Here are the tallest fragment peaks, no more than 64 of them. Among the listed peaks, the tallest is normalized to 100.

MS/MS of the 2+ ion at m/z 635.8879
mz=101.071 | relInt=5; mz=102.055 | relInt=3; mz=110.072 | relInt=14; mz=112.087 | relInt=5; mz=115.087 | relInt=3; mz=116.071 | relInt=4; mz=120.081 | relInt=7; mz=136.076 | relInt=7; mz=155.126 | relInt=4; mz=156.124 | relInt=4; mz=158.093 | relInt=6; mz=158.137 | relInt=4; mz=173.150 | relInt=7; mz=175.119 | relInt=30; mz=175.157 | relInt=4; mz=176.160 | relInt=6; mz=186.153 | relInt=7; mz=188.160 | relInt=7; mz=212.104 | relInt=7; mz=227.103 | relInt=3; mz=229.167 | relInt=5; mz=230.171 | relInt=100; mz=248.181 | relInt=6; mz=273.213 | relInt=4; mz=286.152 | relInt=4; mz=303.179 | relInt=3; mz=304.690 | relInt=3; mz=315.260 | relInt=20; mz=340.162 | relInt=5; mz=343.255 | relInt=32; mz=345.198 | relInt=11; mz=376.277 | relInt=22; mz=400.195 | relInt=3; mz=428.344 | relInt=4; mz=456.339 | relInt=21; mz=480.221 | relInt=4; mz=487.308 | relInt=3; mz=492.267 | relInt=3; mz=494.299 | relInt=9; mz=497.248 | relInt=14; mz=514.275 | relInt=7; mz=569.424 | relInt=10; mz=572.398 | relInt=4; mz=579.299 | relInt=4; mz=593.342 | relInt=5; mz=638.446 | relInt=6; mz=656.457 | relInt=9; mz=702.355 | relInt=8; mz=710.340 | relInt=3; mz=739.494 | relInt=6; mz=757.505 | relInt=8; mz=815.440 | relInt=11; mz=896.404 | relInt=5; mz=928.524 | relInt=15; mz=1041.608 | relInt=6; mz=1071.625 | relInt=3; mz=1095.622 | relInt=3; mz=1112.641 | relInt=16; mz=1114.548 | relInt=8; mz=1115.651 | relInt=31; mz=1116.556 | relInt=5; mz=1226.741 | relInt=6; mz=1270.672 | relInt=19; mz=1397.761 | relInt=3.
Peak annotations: 101.071 Imm-Q; 112.087 Imm-R-17; 158.093 y1-17; 175.119 y1; 230.171 whole tag; 286.152 y2-17; 303.179 y2; 315.260 a1; 340.162 internal-PNQ; 343.255 b1; 400.195 y3-17; 428.344 a2; 456.339 b2; 497.248 y4-17; 514.275 y4; 569.424 b3; 638.446 b4-18; 656.457 b4; 702.355 y6; 739.494 b5-18; 757.505 b5; 815.440 y7; 928.524 y8
Possible peptides: {"(tmt)-LIISTPNQR": "confident, 99%"}
Modifications: a TMT 6/10/11-plex tag on the N-terminus | Molecular formula: C53[13C]4H100N15[15N]O16 | Calculated mass: 1269.7608 Da | Mass error: +0.4 ppm | Cleavages seen: 7 of 8 | From protein: Histone-lysine N-methyltransferase NSD3 (NSD3, Q9BZ95) | Position in protein: 543-551

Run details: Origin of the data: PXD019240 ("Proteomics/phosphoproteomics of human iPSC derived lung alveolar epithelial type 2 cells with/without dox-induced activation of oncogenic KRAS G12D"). The specimen is from Homo sapiens. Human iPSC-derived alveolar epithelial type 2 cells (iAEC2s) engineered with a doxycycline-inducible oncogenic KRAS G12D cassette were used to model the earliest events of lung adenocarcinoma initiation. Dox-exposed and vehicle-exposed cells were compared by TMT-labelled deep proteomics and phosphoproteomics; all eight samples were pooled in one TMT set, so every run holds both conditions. The proteins had been digested by trypsin. The instrument was Q Exactive HF-X. Where isotope peaks gave a fragment's charge, it was converted to its singly charged m/z.